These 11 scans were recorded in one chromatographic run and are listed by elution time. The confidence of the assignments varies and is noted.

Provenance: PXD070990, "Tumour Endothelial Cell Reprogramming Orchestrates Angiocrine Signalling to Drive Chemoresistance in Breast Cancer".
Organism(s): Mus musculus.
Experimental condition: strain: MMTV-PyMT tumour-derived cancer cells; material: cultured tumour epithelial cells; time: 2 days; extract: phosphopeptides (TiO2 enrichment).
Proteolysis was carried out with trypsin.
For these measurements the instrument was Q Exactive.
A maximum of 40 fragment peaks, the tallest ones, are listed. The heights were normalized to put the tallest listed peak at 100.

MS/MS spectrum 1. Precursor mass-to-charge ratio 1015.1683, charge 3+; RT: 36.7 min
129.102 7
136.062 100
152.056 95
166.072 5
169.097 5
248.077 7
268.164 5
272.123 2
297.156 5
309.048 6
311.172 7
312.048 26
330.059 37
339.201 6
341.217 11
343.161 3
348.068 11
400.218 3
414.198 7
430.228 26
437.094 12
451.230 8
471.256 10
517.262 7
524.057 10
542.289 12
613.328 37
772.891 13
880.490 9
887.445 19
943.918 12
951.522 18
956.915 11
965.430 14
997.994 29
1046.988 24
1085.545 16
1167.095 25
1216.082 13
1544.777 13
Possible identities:
  KAEAAAAPAVAPGPAQPGHVS[Phospho]PTPATTSPGEK	high, 90%
Monoisotopic mass: 3042.4812 Da; Bond coverage: 10 of 31; Taxon: Mus musculus; Precursor neutral mass: 3042.483 Da
Fragment annotation: 613.328: b_7+, 997.994: y_21-H3PO4++, 430.228: y_4+, 1167.095: y_25-H3PO4++, 1046.988: y_21++, 887.445: y_9+, 951.522: b_11+, 1085.545: y_11+, 1216.082: y_25++, 1544.777: y_16-H3PO4+, 772.891: y_16-H3PO4++, 542.289: b_6+, 471.256: b_5+, 880.490: b_10+, 451.230: int(PGPAQ), 517.262: y_5+, 129.102: y_1-H2O+, 311.172: b_3-H2O+, 339.201: int(APAV), 297.156: int(PAQ), 169.097: int(AP), 268.164: int(PAV), 400.218: b_4+, 343.161: int(AEAA), 272.123: int(AEA)

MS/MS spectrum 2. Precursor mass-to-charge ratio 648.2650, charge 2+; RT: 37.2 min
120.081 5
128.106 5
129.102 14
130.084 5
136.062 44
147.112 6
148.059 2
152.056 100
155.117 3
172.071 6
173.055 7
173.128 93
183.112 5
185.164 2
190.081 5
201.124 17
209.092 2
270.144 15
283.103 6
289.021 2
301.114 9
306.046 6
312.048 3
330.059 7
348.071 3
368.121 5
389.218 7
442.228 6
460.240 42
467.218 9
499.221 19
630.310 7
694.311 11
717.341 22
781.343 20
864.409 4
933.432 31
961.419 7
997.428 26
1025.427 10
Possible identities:
  TVS[Phospho]FSSM[Oxidation]PSEK	very high, 99%
Monoisotopic mass: 1294.5152 Da; Bond coverage: 6 of 10; Taxon: Mus musculus; Precursor neutral mass: 1294.515 Da
Fragment annotation: 173.128: a_2+, 460.240: y_4+, 997.428: y_9-H3PO4+, 717.341: y_7-CH4SO+, 781.343: y_7+, 499.221: y_9-H3PO4++, 201.124: b_2+, 270.144: b_3-H3PO4+, 129.102: y_1-H2O+, 694.311: y_6+, 630.310: y_6-CH4SO+, 147.112: y_1+, 442.228: y_4-H2O+, 368.121: b_3+, 183.112: b_2-H2O+, 120.081: imm F, 864.409: y_8-CH4SO+

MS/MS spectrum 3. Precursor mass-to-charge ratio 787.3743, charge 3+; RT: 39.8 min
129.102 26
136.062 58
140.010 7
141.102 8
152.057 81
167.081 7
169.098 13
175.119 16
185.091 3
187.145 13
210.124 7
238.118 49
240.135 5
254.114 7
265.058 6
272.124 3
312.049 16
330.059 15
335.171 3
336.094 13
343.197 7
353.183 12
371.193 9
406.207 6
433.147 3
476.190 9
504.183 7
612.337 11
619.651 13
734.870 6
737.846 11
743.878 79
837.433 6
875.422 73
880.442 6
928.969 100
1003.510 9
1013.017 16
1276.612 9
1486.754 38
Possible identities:
  APS[Phospho]PAPSSVPLGSEKPSSVSQDR	high, 90%
Monoisotopic mass: 2359.1057 Da; Bond coverage: 10 of 22; Taxon: Mus musculus; Precursor neutral mass: 2359.101 Da
Fragment annotation: 928.969: y_18++, 743.878: y_14++, 875.422: y_8+, 238.118: b_3-H3PO4+, 1486.754: y_14+, 175.119: y_1+, 1013.017: y_20++, 169.098: b_2+, 336.094: b_3+, 353.183: int(PAPS), 612.337: int(PLGSEK), 371.193: int(PSSV), 1003.510: y_9+, 1276.612: y_12+, 476.190: a_5+, 141.102: a_2+, 167.081: int(PS-H2O), 254.114: int(PSS-H2O), 504.183: b_5+, 734.870: y_14-H2O++, 406.207: b_5-H3PO4+, 880.442: y_17++, 265.058: int(PS[Phospho]), 185.091: int(PS), 272.124: int(PSS), 335.171: b_4-H3PO4+, 433.147: b_4+

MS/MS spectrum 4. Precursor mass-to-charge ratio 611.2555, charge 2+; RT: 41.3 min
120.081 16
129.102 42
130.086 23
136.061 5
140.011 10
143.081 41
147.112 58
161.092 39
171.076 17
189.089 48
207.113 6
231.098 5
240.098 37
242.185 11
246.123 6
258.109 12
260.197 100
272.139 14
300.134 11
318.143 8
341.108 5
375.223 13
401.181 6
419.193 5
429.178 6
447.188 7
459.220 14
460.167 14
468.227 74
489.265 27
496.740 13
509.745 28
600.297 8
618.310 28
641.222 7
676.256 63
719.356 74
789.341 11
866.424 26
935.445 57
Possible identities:
  STS[Phospho]FTENDLK	very high, 98%
Monoisotopic mass: 1220.4962 Da; Bond coverage: 8 of 9; Taxon: Mus musculus; Precursor neutral mass: 1220.496 Da
Fragment annotation: 260.197: y_2+, 719.356: y_6+, 468.227: y_8-H3PO4++, 147.112: y_1+, 935.445: y_8-H3PO4+, 189.089: b_2+, 129.102: y_1-H2O+, 161.092: a_2+, 618.310: y_5+, 489.265: y_4+, 866.424: y_7+, 130.086: y_1-NH3+, 171.076: b_2-H2O+, 120.081: imm F, 460.167: int(TEND), 375.223: y_3+, 258.109: b_3-H3PO4+, 242.185: y_2-H2O+, 600.297: y_5-H2O+, 231.098: int(TE)

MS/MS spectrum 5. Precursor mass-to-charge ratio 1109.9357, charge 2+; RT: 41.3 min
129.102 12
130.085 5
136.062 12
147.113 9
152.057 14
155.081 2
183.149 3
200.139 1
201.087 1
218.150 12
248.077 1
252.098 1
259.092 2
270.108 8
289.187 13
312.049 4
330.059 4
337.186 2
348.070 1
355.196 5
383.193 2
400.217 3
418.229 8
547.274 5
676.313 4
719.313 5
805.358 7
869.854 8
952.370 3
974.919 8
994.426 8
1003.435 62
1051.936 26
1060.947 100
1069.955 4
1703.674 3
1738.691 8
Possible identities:
  DGPLGEDS[Phospho]ERYDEEEEAAK	very high, 99%
Monoisotopic mass: 2217.8587 Da; Bond coverage: 9 of 18; Taxon: Mus musculus; Precursor neutral mass: 2217.857 Da
Fragment annotation: 1060.947: precursor-H3PO4++, 1003.435: y_18-H3PO4++, 289.187: y_3+, 129.102: y_1-H2O+, 218.150: y_2+, 147.113: y_1+, 974.919: y_17-H3PO4++, 869.854: y_15-H3PO4++, 270.108: b_3+, 418.229: y_4+, 1738.691: y_15-H3PO4+, 805.358: y_7+, 719.313: y_12-H3PO4++, 547.274: y_5+, 130.085: y_1-NH3+, 355.196: a_4+, 676.313: y_6+, 1703.674: b_15-H3PO4+, 952.370: b_17-H3PO4++, 400.217: y_4-H2O+, 259.092: int(EE), 383.193: b_4+, 155.081: int(GP), 200.139: y_2-H2O+, 252.098: b_3-H2O+, 201.087: int(EA)

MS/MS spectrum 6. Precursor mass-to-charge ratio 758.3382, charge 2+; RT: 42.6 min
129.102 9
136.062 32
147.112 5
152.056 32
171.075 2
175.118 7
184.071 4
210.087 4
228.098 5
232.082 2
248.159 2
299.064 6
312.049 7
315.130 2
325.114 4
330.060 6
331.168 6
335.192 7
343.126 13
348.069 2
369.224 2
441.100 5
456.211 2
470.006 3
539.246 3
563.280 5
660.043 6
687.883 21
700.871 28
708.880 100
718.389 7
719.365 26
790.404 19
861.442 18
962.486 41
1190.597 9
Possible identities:
  S[Phospho]TGDITAAGVTEASR	moderate, 70%
  ST[Phospho]GDITAAGVTEASR	very low, 30%
Taxon: Mus musculus; Precursor neutral mass: 1514.662 Da
Fragment annotation (top candidate): 962.486: y_10+, 719.365: y_7+, 790.404: y_8+, 861.442: y_9+, 343.126: b_4-H3PO4+, 1190.597: y_12+, 175.118: y_1+, 563.280: y_5+, 441.100: b_4+, 228.098: b_3-H3PO4+, 171.075: b_2-H3PO4+, 456.211: b_5-H3PO4+

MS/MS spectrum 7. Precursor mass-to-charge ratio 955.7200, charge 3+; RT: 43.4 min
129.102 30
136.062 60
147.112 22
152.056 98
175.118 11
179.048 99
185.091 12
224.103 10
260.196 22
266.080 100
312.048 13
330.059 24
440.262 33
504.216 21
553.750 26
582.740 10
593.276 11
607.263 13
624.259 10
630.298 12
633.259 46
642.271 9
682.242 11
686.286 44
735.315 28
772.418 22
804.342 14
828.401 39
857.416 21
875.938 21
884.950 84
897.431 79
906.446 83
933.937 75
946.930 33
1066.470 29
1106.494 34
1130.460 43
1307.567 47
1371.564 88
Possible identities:
  S[Phospho]RTLS[Phospho]QSSESGTLPSGPPGHTM[Oxidation]EVSC[Carbamidomethyl]	low, 55%
  SRT[Phospho]LS[Phospho]QSSESGTLPSGPPGHTM[Oxidation]EVSC[Carbamidomethyl]	very low, 20%
Precursor neutral mass: 2864.138 Da
Fragment annotation (top candidate): 266.080: y_2+, 179.048: y_1+, 1371.564: y_13+, 1307.567: y_13-CH4SO+, 686.286: y_13++, 1130.460: y_10+, 440.262: b_4-H3PO4+, 735.315: b_6-H3PO4+, 607.263: b_5-H3PO4+, 642.271: b_12-H3PO4++

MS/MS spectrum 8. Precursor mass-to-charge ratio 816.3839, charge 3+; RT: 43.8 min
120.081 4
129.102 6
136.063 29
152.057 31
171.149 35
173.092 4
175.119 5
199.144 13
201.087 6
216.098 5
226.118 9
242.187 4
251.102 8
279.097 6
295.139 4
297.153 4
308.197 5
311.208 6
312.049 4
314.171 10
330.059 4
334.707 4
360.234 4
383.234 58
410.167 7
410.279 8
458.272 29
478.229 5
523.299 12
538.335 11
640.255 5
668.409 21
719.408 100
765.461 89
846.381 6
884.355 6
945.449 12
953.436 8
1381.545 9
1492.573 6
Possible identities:
  AETTEKDAVTEDS[Phospho]PQPPLPSVR	high, 85%
Monoisotopic mass: 2446.1265 Da; Bond coverage: 7 of 21; Precursor neutral mass: 2446.130 Da
Fragment annotation: 765.461: y_7+, 383.234: y_7++, 458.272: y_4+, 668.409: y_6+, 945.449: b_9+, 846.381: b_8+, 201.087: b_2+, 175.119: y_1+, 308.197: int(PPL), 334.707: y_6++, 173.092: a_2+

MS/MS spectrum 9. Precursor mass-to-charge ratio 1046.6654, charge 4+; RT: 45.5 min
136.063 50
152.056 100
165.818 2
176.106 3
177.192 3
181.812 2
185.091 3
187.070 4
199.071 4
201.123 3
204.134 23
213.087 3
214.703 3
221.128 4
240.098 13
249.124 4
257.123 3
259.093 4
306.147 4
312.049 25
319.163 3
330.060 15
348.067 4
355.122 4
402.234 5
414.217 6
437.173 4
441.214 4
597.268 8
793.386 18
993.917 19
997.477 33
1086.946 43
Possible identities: unassigned
Precursor neutral mass: 4182.632 Da

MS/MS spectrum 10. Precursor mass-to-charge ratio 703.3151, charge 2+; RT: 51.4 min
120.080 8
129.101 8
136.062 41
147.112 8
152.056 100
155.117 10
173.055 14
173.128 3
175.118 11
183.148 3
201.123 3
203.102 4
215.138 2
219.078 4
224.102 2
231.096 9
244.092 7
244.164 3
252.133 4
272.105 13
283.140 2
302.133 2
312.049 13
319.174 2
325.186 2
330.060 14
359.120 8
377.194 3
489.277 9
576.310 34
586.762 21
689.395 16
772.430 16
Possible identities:
  LSS[Phospho]MAM[Oxidation]ISGLSGR	moderate, 65%
  LSS[Phospho]M[Oxidation]AMISGLSGR	very low, 30%
Taxon: Mus musculus; Precursor neutral mass: 1404.616 Da
Fragment annotation (top candidate): 576.310: y_6+, 689.395: y_7+, 772.430: y_8-CH4SO+, 175.118: y_1+, 489.277: y_5+, 173.128: a_2+, 201.123: b_2+, 319.174: y_3+

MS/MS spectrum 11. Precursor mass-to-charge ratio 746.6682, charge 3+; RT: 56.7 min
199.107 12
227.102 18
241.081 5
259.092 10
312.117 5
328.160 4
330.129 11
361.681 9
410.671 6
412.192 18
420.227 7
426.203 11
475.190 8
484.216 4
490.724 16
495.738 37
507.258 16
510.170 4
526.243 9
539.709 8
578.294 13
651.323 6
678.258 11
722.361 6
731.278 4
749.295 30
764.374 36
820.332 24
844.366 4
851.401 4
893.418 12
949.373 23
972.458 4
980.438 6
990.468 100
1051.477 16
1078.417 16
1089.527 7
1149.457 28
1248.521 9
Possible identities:
  DRAS[Phospho]PAAAEEAVPEWASC[Carbamidomethyl]LK	very high, 99%
Monoisotopic mass: 2236.9824 Da; Bond coverage: 13 of 19; Taxon: Mus musculus; Precursor neutral mass: 2236.983 Da
Fragment annotation: 990.468: y_8+, 495.738: y_8++, 764.374: y_6+, 749.295: b_7+, 1149.457: b_11+, 820.332: b_8+, 949.373: b_9+, 412.192: b_4-H3PO4+, 227.102: int(PE), 1078.417: b_10+, 490.724: b_10-H3PO4++, 507.258: y_4+, 1051.477: b_11-H3PO4+, 578.294: y_5+, 893.418: y_7+, 199.107: int(PE-CO), 678.258: b_6+, 426.203: b_9-H3PO4++, 330.129: int(AEE), 259.092: int(EE), 1248.521: b_12+, 526.243: b_11-H3PO4++, 361.681: b_8-H3PO4++, 475.190: b_9++, 539.709: b_10++, 420.227: y_3+, 1089.527: y_9+, 410.671: b_8++, 980.438: b_10-H3PO4+, 722.361: b_8-H3PO4+, 651.323: b_7-H3PO4+, 241.081: int(EE-H2O), 312.117: int(AEE-H2O), 484.216: int(PEWA), 851.401: b_9-H3PO4+, 510.170: b_4+, 731.278: b_7-H2O+, 972.458: y_8-H2O+